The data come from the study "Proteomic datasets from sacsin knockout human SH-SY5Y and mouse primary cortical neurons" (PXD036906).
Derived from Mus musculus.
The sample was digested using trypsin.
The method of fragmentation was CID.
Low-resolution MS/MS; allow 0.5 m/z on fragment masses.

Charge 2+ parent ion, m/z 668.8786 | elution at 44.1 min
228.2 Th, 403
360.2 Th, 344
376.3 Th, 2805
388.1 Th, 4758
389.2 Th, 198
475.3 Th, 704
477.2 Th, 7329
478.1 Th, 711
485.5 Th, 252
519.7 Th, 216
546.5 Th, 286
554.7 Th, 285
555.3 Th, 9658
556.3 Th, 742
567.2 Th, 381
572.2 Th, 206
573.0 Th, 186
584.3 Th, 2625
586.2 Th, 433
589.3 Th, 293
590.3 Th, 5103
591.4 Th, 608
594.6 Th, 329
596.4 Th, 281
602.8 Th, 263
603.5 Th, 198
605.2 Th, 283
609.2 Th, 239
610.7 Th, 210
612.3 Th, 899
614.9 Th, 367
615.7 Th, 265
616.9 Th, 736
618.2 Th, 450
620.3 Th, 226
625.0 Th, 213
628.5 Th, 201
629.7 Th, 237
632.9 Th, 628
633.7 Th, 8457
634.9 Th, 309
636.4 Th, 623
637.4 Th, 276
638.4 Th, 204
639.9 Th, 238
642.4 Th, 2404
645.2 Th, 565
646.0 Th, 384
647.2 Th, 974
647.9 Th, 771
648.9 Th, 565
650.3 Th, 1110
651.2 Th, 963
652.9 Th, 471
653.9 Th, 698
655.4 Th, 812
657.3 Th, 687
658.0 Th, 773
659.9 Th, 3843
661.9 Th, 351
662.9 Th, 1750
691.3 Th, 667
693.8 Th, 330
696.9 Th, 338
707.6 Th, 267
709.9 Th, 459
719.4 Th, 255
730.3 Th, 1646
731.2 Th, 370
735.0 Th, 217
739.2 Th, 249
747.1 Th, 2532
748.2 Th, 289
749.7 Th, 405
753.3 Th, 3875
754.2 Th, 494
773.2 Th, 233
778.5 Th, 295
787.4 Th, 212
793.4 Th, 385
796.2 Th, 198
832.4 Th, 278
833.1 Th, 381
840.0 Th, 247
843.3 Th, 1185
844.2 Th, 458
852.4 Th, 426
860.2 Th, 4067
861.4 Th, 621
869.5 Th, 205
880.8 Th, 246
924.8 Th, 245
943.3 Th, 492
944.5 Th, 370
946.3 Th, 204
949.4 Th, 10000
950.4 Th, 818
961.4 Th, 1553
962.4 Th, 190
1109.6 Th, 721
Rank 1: INC(cam)PVYITK(tmt)
Estimated probability: 99%
PTMs: carbamidomethylation on C3 and a TMT 6/10/11-plex tag on K9
Mass error: +0.2 ppm
Bonds covered: 8 of 8
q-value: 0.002
Protein: Dihydropyrimidinase-related protein 1 (Crmp1, P97427)
Residues: 246-254
Precursor neutral mass: 1335.743 Da
Fragment matches: y1 376.3 | y2 477.2 | y3 590.3 | y4 753.3 | y5 852.4 | y6 949.4 | y7 1109.6 | y7 2+ 555.3 | y8 2+ 612.3 | b3 388.1 | b5 584.3 | b6 747.1 | b7 860.2 | b8 961.4 | b5-NH3 567.2 | b6-NH3 730.3 | b7-NH3 843.3 | b8-H2O 943.3 | prec-H2O 2+ 659.9 | b3 iso1 389.2 | y2 iso1 478.1 | y3 iso1 591.4 | b6-NH3 iso1 731.2 | b6 iso1 748.2 | y4 iso1 754.2 | b7-NH3 iso1 844.2 | y6 iso1 950.4 | b8 iso1 962.4